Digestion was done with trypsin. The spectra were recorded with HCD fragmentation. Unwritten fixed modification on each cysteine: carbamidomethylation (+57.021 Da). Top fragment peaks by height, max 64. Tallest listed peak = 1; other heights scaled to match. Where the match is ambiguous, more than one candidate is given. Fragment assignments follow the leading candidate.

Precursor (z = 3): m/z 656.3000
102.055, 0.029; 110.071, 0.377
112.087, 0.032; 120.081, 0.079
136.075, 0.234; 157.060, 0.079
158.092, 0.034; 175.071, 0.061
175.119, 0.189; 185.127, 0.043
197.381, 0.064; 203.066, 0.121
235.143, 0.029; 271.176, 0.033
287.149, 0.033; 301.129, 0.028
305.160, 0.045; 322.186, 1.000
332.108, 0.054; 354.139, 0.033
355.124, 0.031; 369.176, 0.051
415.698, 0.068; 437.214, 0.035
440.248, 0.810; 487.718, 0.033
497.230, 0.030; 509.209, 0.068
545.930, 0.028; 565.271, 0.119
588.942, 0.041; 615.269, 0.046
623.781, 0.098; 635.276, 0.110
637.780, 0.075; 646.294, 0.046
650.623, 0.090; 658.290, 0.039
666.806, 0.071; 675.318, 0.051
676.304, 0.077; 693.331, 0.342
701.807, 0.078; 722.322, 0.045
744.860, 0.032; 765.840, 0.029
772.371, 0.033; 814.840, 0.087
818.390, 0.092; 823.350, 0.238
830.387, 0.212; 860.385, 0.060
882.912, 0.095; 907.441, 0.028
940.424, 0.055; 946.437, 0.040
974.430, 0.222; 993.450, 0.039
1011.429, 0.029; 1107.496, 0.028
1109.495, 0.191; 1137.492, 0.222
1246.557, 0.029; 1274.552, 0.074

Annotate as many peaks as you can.
| m/z | ion |
|---|---|
| 175.119 | y1 +R |
| 322.186 | y2 +F |
| 437.214 | y3 +D |
| 565.271 | y4 +Q |
| 693.331 | y5 +Q |
| 830.387 | y6 +H |
| 415.698 | y6²⁺ |
| 993.450 | y7 +Y |
| 497.230 | y7²⁺ |
| 1107.496 | y8 +N |
| 666.806 | y10²⁺ +PQ |
| 744.860 | y11²⁺ +R |
| 818.390 | y12²⁺ +F |
| 545.930 | y12³⁺ |
| 882.912 | y13²⁺ +E |
| 588.942 | y13³⁺ |
| 940.424 | y14²⁺ +D |
| 203.066 | b2 +SD |
| 332.108 | b3 +E |
| 635.276 | b5 +FR |
| 860.385 | b7 +PQ |
| 974.430 | b8 +N |
| 487.718 | b8²⁺ |
| 1137.492 | b9 +Y |
| 1274.552 | b10 +H |
| 637.780 | b10²⁺ |
| 701.807 | b11²⁺ +Q |
| 765.840 | b12²⁺ +Q |
| 823.350 | b13²⁺ +D |
| 158.092 | y1-NH3 |
| 305.160 | y2-NH3 |
| 675.318 | y5-H2O |
| 676.304 | y5-NH3 |
| 658.290 | y10-NH3²⁺ |
| 814.840 | b13-NH3²⁺ |
| 175.071 | a2 |
| 946.437 | a8 |
| 1109.495 | a9 |
| 1246.557 | a10 |
| 650.623 | precursor-NH3³⁺ |
| 301.129 | YH internal |
| 509.209 | HQQD internal |
| 102.055 | Imm-E |
| 110.071 | Imm-H |
| 112.087 | Imm-R-NH3 |
| 120.081 | Imm-F |
| 136.075 | Imm-Y |

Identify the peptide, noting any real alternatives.
SDEFRPQNYHQQDFR
How sure: 90%